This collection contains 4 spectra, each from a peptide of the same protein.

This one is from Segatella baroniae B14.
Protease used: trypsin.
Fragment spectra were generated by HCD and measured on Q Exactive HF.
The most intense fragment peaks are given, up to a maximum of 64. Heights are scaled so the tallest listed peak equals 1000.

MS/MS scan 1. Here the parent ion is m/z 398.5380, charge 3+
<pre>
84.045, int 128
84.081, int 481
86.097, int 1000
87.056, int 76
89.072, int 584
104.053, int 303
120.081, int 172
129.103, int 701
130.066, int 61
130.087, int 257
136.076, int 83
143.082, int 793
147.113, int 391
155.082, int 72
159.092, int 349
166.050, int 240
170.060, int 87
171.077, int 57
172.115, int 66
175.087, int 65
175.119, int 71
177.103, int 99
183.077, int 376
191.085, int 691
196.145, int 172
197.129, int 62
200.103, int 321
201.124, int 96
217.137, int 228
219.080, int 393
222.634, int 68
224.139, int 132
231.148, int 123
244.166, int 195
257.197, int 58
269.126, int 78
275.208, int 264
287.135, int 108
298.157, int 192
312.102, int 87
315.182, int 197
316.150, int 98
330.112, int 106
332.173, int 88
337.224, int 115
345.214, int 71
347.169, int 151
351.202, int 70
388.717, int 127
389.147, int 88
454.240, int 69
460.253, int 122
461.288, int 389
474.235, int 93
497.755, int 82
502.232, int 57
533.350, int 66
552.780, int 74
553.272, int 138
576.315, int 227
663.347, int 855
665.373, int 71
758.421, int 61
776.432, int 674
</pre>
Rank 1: AQSMLSDWKK
Assignment confidence: secure
Not ruled out: none
Identified fragments:
147.113	y1
275.208	y2
461.288	y3
231.148	y3 2+
576.315	y4
663.347	y5
776.432	y6
388.717	y6 2+
454.240	y7 2+
497.755	y8 2+
332.173	y8 3+
200.103	b2
287.135	b3
129.103	y1-H2O
130.087	y1-NH3
257.197	y2-H2O
222.634	y3-NH3 2+
758.421	y6-H2O
552.780	y9-H2O 2+
553.272	y9-NH3 2+
183.077	b2-NH3
269.126	b3-H2O
191.085	int SM-CO
201.124	int LS
219.080	int SM
315.182	int WK
316.150	int LSD
389.147	int SDW
502.232	int LSDW
84.045	imm. Q-NH3
84.081	imm. K-NH3
86.097	imm. L/I
104.053	imm. M
159.092	imm. W

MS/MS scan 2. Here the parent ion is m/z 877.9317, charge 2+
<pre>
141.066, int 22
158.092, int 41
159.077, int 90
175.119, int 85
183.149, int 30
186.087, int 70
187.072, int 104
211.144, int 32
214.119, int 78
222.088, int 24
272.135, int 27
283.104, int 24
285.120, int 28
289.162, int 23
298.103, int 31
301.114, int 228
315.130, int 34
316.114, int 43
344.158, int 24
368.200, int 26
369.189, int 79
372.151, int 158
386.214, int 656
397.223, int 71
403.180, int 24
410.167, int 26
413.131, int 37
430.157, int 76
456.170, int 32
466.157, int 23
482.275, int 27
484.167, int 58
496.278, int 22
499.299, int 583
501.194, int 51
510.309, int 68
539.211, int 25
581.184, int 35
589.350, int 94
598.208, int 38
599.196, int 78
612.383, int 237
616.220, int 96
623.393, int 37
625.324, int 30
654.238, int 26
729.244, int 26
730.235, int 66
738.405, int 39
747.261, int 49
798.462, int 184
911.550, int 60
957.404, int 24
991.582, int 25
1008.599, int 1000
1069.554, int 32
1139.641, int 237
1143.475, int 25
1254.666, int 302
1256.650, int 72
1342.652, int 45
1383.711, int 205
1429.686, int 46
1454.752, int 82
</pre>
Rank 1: DANAEDMPLWILPNR
Assignment confidence: secure
Not ruled out: none
Identified fragments:
175.119	y1
289.162	y2
386.214	y3
499.299	y4
612.383	y5
798.462	y6
911.550	y7
1008.599	y8
1139.641	y9
1254.666	y10
1383.711	y11
1454.752	y12
187.072	b2
301.114	b3
372.151	b4
501.194	b5
616.220	b6
747.261	b7
957.404	b9
1143.475	b10
158.092	y1-NH3
272.135	y2-NH3
369.189	y3-NH3
482.275	y4-NH3
283.104	b3-H2O
484.167	b5-NH3
598.208	b6-H2O
599.196	b6-NH3
729.244	b7-H2O
730.235	b7-NH3
159.077	a2
344.158	a4
183.149	int PL-CO
186.087	int AN
211.144	int PL
298.103	int AED-H2O
315.130	int NAE
316.114	int AED
397.223	int PLW
430.157	int NAED
510.309	int PLWI
623.393	int PLWIL
Another precursor seems to contribute: VNLSSGESMILETFTK, 2+, precursor 878.45. Ions: b2 214.119, y4 496.278, y6 738.405, y9 1069.554, y12 1342.652, y13 1429.686

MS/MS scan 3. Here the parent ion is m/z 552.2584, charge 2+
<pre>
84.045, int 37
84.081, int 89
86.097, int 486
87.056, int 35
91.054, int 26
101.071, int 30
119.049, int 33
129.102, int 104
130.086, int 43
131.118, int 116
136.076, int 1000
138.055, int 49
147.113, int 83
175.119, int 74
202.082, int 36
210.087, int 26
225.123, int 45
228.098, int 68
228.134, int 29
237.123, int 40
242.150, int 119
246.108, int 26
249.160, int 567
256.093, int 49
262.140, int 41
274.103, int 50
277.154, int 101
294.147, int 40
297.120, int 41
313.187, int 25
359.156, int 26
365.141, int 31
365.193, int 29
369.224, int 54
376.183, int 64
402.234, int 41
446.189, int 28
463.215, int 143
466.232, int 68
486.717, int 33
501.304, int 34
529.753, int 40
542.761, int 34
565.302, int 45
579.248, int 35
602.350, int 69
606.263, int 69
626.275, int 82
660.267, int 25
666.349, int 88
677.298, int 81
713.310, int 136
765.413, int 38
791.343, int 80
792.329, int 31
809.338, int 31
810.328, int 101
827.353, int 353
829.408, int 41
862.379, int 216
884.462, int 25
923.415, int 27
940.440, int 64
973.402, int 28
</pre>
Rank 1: YLNSYSNDK
Assignment confidence: probable
Not ruled out: none
Identified fragments:
147.113	y1
262.140	y2
376.183	y3
463.215	y4
626.275	y5
713.310	y6
827.353	y7
940.440	y8
277.154	b2
129.102	y1-H2O
130.086	y1-NH3
359.156	y3-NH3
446.189	y4-NH3
809.338	y7-H2O
810.328	y7-NH3
923.415	y8-NH3
249.160	a2
202.082	int NS
228.134	int LN
84.081	imm. K-NH3
86.097	imm. L/I
87.056	imm. N
136.076	imm. Y

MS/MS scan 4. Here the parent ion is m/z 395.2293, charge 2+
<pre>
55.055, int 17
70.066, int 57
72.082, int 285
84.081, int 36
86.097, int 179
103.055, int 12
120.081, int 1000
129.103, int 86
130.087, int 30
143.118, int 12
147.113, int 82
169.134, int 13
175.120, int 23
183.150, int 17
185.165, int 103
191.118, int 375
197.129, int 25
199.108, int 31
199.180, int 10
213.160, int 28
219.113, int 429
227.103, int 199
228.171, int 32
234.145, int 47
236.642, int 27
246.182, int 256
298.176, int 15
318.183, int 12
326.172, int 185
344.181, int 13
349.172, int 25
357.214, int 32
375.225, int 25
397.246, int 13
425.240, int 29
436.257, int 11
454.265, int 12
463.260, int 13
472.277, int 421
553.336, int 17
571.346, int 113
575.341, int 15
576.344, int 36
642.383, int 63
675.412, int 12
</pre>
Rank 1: FAVPEVK
Assignment confidence: secure
Not ruled out: none
Identified fragments:
147.113	y1
246.182	y2
375.225	y3
472.277	y4
236.642	y4 2+
571.346	y5
642.383	y6
219.113	b2
318.183	b3
129.103	y1-H2O
130.087	y1-NH3
228.171	y2-H2O
357.214	y3-H2O
454.265	y4-H2O
553.336	y5-H2O
191.118	a2
169.134	int VP-CO
197.129	int VP
199.108	int PE-CO
227.103	int PE
326.172	int VPE
425.240	int VPEV
70.066	imm. P
72.082	imm. V
84.081	imm. K-NH3
120.081	imm. F

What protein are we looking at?
Dipeptidase (PBR_2039, D8DWK5).

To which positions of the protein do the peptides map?
DANAEDMPLWILPNR (258-272), YLNSYSNDK (453-461), AQSMLSDWKK (462-471), FAVPEVK (525-531).

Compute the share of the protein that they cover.
They cover 41 of 532 residues (8%).